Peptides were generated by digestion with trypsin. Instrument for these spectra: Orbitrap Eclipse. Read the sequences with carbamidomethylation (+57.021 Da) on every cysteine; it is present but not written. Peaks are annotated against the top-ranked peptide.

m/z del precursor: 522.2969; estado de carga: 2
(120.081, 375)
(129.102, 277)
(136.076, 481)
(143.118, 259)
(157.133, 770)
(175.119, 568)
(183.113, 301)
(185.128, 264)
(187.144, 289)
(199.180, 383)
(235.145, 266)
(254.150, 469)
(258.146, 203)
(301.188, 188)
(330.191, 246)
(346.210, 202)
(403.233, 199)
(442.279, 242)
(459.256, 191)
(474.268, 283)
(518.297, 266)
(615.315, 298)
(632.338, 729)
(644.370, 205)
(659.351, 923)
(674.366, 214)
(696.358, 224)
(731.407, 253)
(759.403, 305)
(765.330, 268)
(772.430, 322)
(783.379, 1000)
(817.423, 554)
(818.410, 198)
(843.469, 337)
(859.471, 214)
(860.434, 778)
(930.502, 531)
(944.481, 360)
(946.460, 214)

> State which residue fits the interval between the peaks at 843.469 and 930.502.
For a gap of 87.033, the match is serine (S), with residue mass 87.032.

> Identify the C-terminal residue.
Arginine (R).

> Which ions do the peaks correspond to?
175.119: y1 +R; 403.233: y3 +LD; 474.268: y4 +A; 659.351: y6 +GQ; 772.430: y7 +L; 843.469: y8 +A; 930.502: y9 +S; 183.113: b2-H2O; 254.150: b3-H2O

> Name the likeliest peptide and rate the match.
LSALGQALDR 99%
Looks chimeric with: FCASGLEAVNTAAQK [z=3] - 346.210: y3; 518.297: y5; 632.338: y6; 731.407: y7; 765.330: b7